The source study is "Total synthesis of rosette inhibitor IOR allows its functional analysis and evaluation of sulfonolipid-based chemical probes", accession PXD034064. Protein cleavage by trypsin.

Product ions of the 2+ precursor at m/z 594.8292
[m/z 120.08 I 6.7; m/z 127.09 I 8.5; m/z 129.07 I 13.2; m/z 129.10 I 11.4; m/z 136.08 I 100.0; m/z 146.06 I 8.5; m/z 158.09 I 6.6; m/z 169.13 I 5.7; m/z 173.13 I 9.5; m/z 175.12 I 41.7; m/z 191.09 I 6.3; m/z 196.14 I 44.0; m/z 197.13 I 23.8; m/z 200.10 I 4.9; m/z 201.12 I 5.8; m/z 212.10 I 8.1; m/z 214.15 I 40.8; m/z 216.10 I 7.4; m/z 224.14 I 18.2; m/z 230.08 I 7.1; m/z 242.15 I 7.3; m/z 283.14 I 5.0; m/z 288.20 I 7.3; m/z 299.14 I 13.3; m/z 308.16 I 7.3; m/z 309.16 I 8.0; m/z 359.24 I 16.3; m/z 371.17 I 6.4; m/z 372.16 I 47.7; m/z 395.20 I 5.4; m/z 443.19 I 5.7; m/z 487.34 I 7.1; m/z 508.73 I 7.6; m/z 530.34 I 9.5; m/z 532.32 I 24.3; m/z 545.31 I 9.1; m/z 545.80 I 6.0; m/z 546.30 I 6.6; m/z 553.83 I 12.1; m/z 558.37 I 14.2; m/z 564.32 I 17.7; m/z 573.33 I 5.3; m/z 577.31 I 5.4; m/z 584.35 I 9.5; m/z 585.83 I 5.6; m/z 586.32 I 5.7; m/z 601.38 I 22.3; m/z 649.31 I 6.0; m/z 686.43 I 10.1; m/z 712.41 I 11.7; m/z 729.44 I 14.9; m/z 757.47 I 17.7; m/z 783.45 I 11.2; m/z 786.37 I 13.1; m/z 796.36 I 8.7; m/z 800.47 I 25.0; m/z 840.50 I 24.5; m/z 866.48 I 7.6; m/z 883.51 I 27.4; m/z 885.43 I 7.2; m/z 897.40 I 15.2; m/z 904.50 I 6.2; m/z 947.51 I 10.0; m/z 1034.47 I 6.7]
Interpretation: QIM[Oxidation]AQAK[Carbamyl]ALR
Match probability: 90%
Elemental formula: C49H89N17O15S
Monoisotopic mass: 1187.6445 Da
Bonds covered: 8 of 9
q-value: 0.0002
Organism: Echinicola pacifica
Measured neutral mass: 1187.644 Da
Order taken from the database: Q1-I2
Fragment ions:
[m/z 120.08 I 6.7 <none>; m/z 127.09 I 8.5 <none>; m/z 129.07 I 13.2 <none>; m/z 129.10 I 11.4 <none>; m/z 136.08 I 100.0 <none>; m/z 146.06 I 8.5 <none>; m/z 158.09 I 6.6 <y1-NH3>; m/z 169.13 I 5.7 <none>; m/z 173.13 I 9.5 <none>; m/z 175.12 I 41.7 <y1>; m/z 191.09 I 6.3 <none>; m/z 196.14 I 44.0 <none>; m/z 197.13 I 23.8 <none>; m/z 200.10 I 4.9 <none>; m/z 201.12 I 5.8 <none>; m/z 212.10 I 8.1 <none>; m/z 214.15 I 40.8 <a2>; m/z 216.10 I 7.4 <none>; m/z 224.14 I 18.2 <b2-H2O>; m/z 230.08 I 7.1 <none>; m/z 242.15 I 7.3 <b2>; m/z 283.14 I 5.0 <none>; m/z 288.20 I 7.3 <y2>; m/z 299.14 I 13.3 <none>; m/z 308.16 I 7.3 <none>; m/z 309.16 I 8.0 <none>; m/z 359.24 I 16.3 <y3>; m/z 371.17 I 6.4 <b3-H2O>; m/z 372.16 I 47.7 <b3-NH3>; m/z 395.20 I 5.4 <none>; m/z 443.19 I 5.7 <b4-NH3>; m/z 487.34 I 7.1 <none>; m/z 508.73 I 7.6 <none>; m/z 530.34 I 9.5 <y4>; m/z 532.32 I 24.3 <none>; m/z 545.31 I 9.1 <none>; m/z 545.80 I 6.0 <none>; m/z 546.30 I 6.6 <none>; m/z 553.83 I 12.1 <none>; m/z 558.37 I 14.2 <none>; m/z 564.32 I 17.7 <none>; m/z 573.33 I 5.3 <none>; m/z 577.31 I 5.4 <none>; m/z 584.35 I 9.5 <y5-NH3>; m/z 585.83 I 5.6 <p-H2O^2+>; m/z 586.32 I 5.7 <p-NH3^2+>; m/z 601.38 I 22.3 <y5>; m/z 649.31 I 6.0 <none>; m/z 686.43 I 10.1 <none>; m/z 712.41 I 11.7 <y6-NH3>; m/z 729.44 I 14.9 <y6>; m/z 757.47 I 17.7 <none>; m/z 783.45 I 11.2 <y7-NH3>; m/z 786.37 I 13.1 <none>; m/z 796.36 I 8.7 <none>; m/z 800.47 I 25.0 <y7>; m/z 840.50 I 24.5 <none>; m/z 866.48 I 7.6 <none>; m/z 883.51 I 27.4 <y8-CH4SO>; m/z 885.43 I 7.2 <none>; m/z 897.40 I 15.2 <none>; m/z 904.50 I 6.2 <none>; m/z 947.51 I 10.0 <y8>; m/z 1034.47 I 6.7 <none>]